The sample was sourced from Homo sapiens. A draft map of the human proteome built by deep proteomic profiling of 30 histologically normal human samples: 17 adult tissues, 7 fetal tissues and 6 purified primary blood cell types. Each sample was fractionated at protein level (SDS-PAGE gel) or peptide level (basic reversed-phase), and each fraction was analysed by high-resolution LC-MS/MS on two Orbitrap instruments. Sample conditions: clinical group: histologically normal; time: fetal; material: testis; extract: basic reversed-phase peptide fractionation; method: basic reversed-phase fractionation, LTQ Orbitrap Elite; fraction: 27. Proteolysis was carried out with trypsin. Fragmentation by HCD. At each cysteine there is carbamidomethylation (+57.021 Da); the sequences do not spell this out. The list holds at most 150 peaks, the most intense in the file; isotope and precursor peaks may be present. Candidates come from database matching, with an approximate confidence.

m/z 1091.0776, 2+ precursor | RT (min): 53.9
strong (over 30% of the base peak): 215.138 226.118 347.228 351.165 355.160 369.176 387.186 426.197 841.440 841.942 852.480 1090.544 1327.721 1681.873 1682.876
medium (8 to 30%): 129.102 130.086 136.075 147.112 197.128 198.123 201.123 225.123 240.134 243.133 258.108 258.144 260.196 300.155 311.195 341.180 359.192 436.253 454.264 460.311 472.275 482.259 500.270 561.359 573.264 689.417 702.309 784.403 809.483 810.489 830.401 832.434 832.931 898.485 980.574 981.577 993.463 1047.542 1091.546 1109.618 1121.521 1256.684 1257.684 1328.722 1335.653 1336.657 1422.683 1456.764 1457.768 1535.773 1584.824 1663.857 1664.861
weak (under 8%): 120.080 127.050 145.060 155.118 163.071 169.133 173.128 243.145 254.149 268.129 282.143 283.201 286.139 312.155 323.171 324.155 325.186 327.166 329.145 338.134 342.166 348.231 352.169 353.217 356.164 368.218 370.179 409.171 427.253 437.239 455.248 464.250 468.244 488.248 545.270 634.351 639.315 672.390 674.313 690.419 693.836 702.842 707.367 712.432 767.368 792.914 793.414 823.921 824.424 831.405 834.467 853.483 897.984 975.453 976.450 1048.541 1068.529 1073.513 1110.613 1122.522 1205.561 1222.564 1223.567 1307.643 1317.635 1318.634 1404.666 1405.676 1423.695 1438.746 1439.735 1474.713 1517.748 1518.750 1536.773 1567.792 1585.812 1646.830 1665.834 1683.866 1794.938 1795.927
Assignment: ELGSLPQEAFEKYQTLSLK (confident, 99%)
Mods: none
Monoisotopic mass: 2180.1365 Da
Share of listed intensity explained: 69%
Protein match: Structural maintenance of chromosomes protein 3 (SMC3, Q9UQE7)
Taxon: Homo sapiens
Residues the ladder does not order: E1-L2
Labelled peaks: y1 at 147.11; y2 at 260.20; y3 at 347.23; y4 at 460.31; y5 at 561.36; y6 at 689.42; y7 at 852.48; y8 at 980.57; y9 at 1109.62; y10 at 1256.68; y11 at 1327.72; y12 at 1456.76; y13 at 1584.82; y13^2+ at 792.91; y14 at 1681.87; y14^2+ at 841.44; y15^2+ at 897.98; b2 at 243.13; b3 at 300.16; b4 at 387.19; b5 at 500.27; y1-H2O at 129.10; y1-NH3 at 130.09; y6-NH3 at 672.39; y7-H2O at 834.47; y12-H2O at 1438.75; y12-NH3 at 1439.74; y13-NH3 at 1567.79; y13-NH3^2+ at 784.40; y14-H2O at 1663.86; y14-H2O^2+ at 832.43; y14-NH3^2+ at 832.93; b2-H2O at 225.12; b3-H2O at 282.14; b4-H2O at 369.18; b5-H2O at 482.26; b7-H2O at 707.37; b13-H2O at 1474.71; a2 at 215.14; a4 at 359.19; a5 at 472.28; GS-H2O internal at 127.05; GS internal at 145.06; SL-CO internal at 173.13; PQ-CO internal at 198.12; SL internal at 201.12; PQ internal at 226.12; EK-H2O internal at 240.13; QE internal at 258.11; EK internal at 258.14; QEA internal at 329.15; PQE internal at 355.16; PQEA internal at 426.20; LPQE internal at 468.24; PQEAF internal at 573.26; PQEAFE internal at 702.31; immonium F at 120.08; immonium Y at 136.08; y3 M+1 at 348.23; PQE internal M+1 at 356.16; b4-H2O M+1 at 370.18; y6 M+1 at 690.42; y13^2+ M+1 at 793.41; y14^2+ M+1 at 841.94; y7 M+1 at 853.48; y15^2+ M+1 at 898.49; y8 M+1 at 981.58; y9 M+1 at 1110.61; y10 M+1 at 1257.68; y11 M+1 at 1328.72; y12 M+1 at 1457.77; y14-H2O M+1 at 1664.86; y14 M+1 at 1682.88; y14 M+2 at 1683.87